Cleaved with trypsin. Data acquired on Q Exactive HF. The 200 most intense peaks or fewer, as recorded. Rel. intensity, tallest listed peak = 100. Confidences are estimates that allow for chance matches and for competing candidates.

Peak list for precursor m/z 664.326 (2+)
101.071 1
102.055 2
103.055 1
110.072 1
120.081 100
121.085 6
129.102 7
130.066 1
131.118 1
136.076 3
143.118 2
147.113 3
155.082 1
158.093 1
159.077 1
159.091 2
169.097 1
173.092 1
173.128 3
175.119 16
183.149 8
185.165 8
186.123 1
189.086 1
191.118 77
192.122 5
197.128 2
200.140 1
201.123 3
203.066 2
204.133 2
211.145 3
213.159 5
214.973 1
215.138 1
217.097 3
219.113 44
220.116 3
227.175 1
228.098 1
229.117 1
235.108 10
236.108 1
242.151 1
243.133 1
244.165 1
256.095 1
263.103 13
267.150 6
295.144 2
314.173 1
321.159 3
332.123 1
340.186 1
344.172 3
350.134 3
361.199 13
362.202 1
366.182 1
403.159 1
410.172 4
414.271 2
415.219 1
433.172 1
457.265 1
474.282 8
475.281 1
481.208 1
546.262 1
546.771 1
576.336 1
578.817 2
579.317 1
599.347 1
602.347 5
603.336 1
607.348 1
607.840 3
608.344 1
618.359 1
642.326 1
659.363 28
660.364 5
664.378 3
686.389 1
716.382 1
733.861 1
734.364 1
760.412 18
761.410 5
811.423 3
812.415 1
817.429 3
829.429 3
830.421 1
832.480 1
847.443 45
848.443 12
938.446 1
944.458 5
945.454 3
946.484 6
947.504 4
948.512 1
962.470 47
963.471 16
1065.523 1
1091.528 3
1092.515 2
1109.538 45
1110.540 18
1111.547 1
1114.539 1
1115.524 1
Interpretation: AFFDSTGQLWR, probability 99%
Modified residues: none
Formula: C62H86N16O17
Order taken from the database: A1-F2
Annotation: 101.071 (Imm-Q); 120.081 (Imm-F); 121.085 (Imm-F M+1); 158.093 (y1-NH3); 159.077 (internal TG); 159.091 (Imm-W); 175.119 (y1); 189.086 (internal ST); 191.118 (a2); 192.122 (a2 M+1); 203.066 (internal DS); 219.113 (b2); 220.116 (b2 M+1); 235.108 (internal FD-CO); 242.151 (internal QL); 263.103 (internal FD); 267.150 (internal FF-CO); 295.144 (internal FF); 332.123 (internal FDS-H2O); 344.172 (y2-NH3); 350.134 (internal FDS); 361.199 (y2); 362.202 (y2 M+1); 366.182 (b3); 410.172 (internal FFD); 415.219 (y7-H2O 2+); 474.282 (y3); 481.208 (b4); 546.262 (y9-H2O 2+); 602.347 (y4); 659.363 (y5); 660.364 (y5 M+1); 760.412 (y6); 761.410 (y6 M+1); 829.429 (y7-H2O); 830.421 (y7-NH3); 847.443 (y7); 848.443 (y7 M+1); 944.458 (y8-H2O); 945.454 (y8-H2O M+1); 962.470 (y8); 963.471 (y8 M+1); 1091.528 (y9-H2O); 1092.515 (y9-NH3); 1109.538 (y9); 1110.540 (y9 M+1); 1111.547 (y9 M+2)